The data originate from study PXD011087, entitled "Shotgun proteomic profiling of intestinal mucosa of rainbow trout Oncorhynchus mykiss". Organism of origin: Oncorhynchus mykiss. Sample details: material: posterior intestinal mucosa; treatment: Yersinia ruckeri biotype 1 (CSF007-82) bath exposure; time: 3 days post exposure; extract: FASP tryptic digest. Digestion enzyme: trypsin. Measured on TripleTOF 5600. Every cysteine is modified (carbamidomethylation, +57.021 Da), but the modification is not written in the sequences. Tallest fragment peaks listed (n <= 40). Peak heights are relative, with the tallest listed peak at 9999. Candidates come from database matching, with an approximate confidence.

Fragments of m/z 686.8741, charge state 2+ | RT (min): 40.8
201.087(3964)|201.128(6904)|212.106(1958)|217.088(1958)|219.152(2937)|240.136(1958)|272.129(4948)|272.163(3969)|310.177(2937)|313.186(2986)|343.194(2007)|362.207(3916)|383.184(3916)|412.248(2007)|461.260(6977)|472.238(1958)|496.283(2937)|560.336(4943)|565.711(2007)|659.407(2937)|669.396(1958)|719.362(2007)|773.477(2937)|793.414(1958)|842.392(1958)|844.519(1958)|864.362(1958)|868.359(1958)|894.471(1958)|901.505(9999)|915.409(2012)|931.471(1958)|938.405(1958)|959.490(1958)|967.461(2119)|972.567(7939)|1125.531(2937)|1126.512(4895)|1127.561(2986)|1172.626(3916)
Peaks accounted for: 362.207 = y4, 560.336 = y6 +VV, 659.407 = y7 +V, 901.505 = y10 +GAN, 1172.626 = y13 +AEA, 272.163 = b3 +SIA, 472.238 = b5 +EA, 894.471 = b10-H2O, 313.186 = NVV internal
Candidate: SIAEAGANVVVTGGK
Match confidence: fairly high, 90%
Other candidates: nothing close
PTMs: none
Molecular formula: C58H101N17O21
Error: -1.6 ppm
Order not shown by the fragments: S1-I2, E4-A5, G6-N8, T12-K15